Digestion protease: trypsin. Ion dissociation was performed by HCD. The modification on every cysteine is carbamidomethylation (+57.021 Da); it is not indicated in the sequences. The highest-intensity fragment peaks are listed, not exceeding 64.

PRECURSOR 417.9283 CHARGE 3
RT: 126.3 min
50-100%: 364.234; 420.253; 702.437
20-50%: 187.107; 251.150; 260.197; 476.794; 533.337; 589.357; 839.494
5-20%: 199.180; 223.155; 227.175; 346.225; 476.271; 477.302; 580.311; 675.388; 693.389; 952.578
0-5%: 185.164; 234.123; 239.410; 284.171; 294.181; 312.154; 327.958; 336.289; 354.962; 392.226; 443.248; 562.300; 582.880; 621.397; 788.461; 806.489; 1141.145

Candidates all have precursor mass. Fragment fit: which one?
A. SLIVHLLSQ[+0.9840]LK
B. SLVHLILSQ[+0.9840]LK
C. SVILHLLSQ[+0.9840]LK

C (SVILHLLSQ[+0.9840]LK). b and y ions with a match: 7 for A, 7 for B and 10 for C.

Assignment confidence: 0.99
Labelled peaks:
- 260.197: y2
- 476.271: y4
- 589.357: y5
- 702.437: y6
- 839.494: y7
- 420.253: y7 2+
- 952.578: y8
- 476.794: y8 2+
- 533.337: y9 2+
- 187.107: b2
- 199.180: int. IL-CO
- 223.155: int. LH-CO
- 227.175: int. IL
- 251.150: int. LH
- 364.234: int. ILH
- 443.248: int. LLSQ[+0.9840]